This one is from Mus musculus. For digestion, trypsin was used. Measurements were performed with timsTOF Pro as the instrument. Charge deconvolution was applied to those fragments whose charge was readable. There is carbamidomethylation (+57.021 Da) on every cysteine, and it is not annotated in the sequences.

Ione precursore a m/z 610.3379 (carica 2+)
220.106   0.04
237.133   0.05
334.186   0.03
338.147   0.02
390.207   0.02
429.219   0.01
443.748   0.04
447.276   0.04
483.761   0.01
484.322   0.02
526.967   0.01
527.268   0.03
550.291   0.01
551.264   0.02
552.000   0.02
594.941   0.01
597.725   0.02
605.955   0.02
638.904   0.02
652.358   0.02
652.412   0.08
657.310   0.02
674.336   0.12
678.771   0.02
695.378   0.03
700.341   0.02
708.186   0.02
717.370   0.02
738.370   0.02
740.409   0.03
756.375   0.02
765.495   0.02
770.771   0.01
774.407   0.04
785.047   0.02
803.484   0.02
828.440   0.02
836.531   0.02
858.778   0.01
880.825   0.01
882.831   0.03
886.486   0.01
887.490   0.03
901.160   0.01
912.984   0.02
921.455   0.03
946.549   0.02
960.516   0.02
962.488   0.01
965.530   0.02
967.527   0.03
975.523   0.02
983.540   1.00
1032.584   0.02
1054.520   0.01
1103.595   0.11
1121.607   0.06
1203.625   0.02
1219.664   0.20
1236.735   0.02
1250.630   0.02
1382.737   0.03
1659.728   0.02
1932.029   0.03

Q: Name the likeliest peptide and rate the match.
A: VHPLVFHTNR [0.99]

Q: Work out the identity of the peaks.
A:
| m/z | ion |
|---|---|
| 237.133 | b2 |
| 334.186 | b3 |
| 390.207 | y3 |
| 443.748 | y7^2 |
| 447.276 | b4 |
| 483.761 | y8-NH3^2 |
| 527.268 | y4 |
| 657.310 | y5-NH3 |
| 674.336 | y5 |
| 756.375 | y6-NH3 |
| 886.486 | y7 |
| 965.530 | y8-H2O |
| 983.540 | y8 |
| 1219.664 | prec |

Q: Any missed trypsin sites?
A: Missed cleavages: none.

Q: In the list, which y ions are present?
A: y3, y4, y5, y7 and y8.

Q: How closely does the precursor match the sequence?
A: m/z (calc) = 610.3384; error = -0.8 ppm.

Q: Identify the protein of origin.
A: GTP-binding nuclear protein Ran (Ran, P62827), residues 47 to 56.